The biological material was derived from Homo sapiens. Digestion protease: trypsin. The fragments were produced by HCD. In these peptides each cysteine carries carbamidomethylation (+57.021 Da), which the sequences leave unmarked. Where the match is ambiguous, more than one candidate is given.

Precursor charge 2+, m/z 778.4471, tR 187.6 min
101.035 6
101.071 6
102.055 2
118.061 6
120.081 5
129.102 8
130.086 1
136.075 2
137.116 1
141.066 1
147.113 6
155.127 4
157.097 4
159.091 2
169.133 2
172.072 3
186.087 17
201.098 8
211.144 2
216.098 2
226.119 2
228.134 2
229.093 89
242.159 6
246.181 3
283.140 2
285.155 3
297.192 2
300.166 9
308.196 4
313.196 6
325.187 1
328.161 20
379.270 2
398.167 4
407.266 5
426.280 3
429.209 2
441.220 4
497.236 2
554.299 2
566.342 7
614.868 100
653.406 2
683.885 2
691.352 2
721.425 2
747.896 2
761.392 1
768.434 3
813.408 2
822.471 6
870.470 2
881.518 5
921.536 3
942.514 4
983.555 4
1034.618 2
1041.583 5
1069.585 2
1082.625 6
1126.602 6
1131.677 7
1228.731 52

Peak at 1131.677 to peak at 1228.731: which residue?
The match is proline (P): gap 97.054, residue mass 97.053.

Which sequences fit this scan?
[+43.0058]-GQVPPLVTTNFLVK
Estimated probability: 0.99
Close rivals: none in contention

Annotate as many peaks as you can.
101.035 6 b1
101.071 6 immonium Q
102.055 2 none
118.061 6 none
120.081 5 immonium F
129.102 8 y1-H2O
130.086 1 y1-NH3
136.075 2 none
137.116 1 none
141.066 1 none
147.113 6 y1
155.127 4 none
157.097 4 none
159.091 2 none
169.133 2 none
172.072 3 none
186.087 17 none
201.098 8 a2
211.144 2 int. PL
216.098 2 int. TN
226.119 2 none
228.134 2 int. QV
229.093 89 b2
242.159 6 none
246.181 3 y2
283.140 2 none
285.155 3 none
297.192 2 none
300.166 9 a3
308.196 4 int. PPL
313.196 6 none
325.187 1 int. QVP
328.161 20 b3
379.270 2 none
398.167 4 none
407.266 5 int. VPPL
426.280 3 none
429.209 2 none
441.220 4 none
497.236 2 none
554.299 2 none
566.342 7 y10²⁺
614.868 100 y11²⁺
653.406 2 none
683.885 2 none
691.352 2 none
721.425 2 y6
747.896 2 none
761.392 1 none
768.434 3 none
813.408 2 none
822.471 6 y7
870.470 2 none
881.518 5 none
921.536 3 y8
942.514 4 none
983.555 4 none
1034.618 2 y9
1041.583 5 none
1069.585 2 none
1082.625 6 none
1126.602 6 none
1131.677 7 y10
1228.731 52 y11

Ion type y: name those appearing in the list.
y1, y2, y6, y7, y8, y9, y10 and y11.